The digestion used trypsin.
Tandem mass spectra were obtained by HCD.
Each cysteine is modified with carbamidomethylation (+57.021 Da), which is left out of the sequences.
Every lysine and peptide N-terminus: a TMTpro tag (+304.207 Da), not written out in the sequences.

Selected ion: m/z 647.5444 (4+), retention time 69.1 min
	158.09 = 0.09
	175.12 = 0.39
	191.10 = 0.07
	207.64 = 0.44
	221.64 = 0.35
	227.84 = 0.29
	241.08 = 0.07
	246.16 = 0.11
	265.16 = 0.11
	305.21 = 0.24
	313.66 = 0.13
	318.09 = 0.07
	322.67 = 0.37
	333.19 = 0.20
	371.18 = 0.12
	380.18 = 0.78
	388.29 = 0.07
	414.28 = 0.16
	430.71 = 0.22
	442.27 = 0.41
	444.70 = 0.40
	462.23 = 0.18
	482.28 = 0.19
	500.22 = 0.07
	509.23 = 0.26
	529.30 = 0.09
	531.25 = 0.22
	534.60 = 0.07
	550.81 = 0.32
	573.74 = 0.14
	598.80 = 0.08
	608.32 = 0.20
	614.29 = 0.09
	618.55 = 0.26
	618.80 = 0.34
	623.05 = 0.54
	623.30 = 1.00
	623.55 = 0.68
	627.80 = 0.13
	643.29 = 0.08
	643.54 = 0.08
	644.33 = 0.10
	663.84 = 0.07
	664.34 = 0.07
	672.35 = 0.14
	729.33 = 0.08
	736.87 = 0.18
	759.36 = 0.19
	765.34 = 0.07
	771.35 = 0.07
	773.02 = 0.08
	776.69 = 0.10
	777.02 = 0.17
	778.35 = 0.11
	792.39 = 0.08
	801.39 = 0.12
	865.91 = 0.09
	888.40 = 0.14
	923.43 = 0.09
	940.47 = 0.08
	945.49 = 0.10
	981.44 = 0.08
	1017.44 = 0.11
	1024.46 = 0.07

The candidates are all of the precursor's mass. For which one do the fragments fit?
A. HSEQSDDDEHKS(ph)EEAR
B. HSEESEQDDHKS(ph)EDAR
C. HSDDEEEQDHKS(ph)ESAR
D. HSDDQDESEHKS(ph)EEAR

HSDDEEEQDHKS(ph)ESAR, labeled C. Matches (b and y ions) = 6 for A, 7 for B, 17 for C and 10 for D.

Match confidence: secure, 99%
Marked peaks:
m/z 158.09: y1-NH3
m/z 175.12: y1
m/z 221.64: b1++
m/z 246.16: y2
m/z 265.16: b2++
m/z 305.21: intact tag
m/z 313.66: b3-H2O++
m/z 318.09: SDD internal
m/z 322.67: b3++
m/z 333.19: y3
m/z 371.18: b4-H2O++
m/z 380.18: b4++
m/z 414.28: a1
m/z 442.27: b1
m/z 444.70: b5++
m/z 462.23: y4
m/z 482.28: y6-H3PO4++
m/z 500.22: b6-H2O++
m/z 509.23: b6++
m/z 529.30: b2
m/z 531.25: y5-H3PO4
m/z 550.81: y7-H3PO4++
m/z 573.74: b7++
m/z 608.32: y8-H3PO4++
m/z 623.05: precursor-H3PO4++++
m/z 623.30: precursor-H3PO4++++ iso1
m/z 623.55: precursor-H3PO4++++ iso2
m/z 643.29: precursor-NH3++++
m/z 643.54: precursor-NH3++++ iso1
m/z 644.33: b3
m/z 672.35: y9-H3PO4++
m/z 736.87: y10-H3PO4++
m/z 759.36: b4
m/z 801.39: y11-H3PO4++
m/z 865.91: y12-H3PO4++
m/z 888.40: b5
m/z 923.43: y13-H3PO4++
m/z 1017.44: b6
m/z 1024.46: y15-H3PO4++